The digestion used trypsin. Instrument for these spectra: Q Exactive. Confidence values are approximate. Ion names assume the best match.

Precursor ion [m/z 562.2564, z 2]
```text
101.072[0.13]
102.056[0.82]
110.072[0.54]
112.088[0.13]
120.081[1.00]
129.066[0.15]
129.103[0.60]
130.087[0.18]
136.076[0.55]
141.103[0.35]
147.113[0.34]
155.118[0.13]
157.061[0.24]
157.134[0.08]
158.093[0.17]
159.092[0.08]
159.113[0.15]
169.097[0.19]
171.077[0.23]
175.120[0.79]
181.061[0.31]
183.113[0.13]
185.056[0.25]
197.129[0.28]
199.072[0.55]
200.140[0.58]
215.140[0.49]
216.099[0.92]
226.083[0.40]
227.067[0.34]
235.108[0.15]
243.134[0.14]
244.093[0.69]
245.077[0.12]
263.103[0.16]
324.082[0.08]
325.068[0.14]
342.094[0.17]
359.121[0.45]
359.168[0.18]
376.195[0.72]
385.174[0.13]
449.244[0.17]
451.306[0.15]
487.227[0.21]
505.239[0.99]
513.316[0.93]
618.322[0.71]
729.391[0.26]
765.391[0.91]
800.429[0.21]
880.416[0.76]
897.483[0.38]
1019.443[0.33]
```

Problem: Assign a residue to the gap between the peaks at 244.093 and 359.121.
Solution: The peaks are 115.028 apart, matching aspartate (D) with residue mass 115.027.

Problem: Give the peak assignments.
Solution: y1+ = 175.120, y3+ = 376.195, y4+ = 505.239, y5+ = 618.322, y6+ = 765.391, y7+ = 880.416, b2+ = 244.093, b3+ = 359.121, y1-NH3+ = 158.093, y3-NH3+ = 359.168, y4-H2O+ = 487.227, b2-H2O+ = 226.083, b2-NH3+ = 227.067, b3-NH3+ = 342.094, a2+ = 216.099, internal LE-CO = 215.140, internal DF-CO = 235.108, internal LE = 243.134, internal ED = 245.077, internal DF = 263.103, immonium E = 102.056, immonium R-NH3 = 112.088, immonium F = 120.081

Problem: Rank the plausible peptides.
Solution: NEDFLESNR
Probability: 99%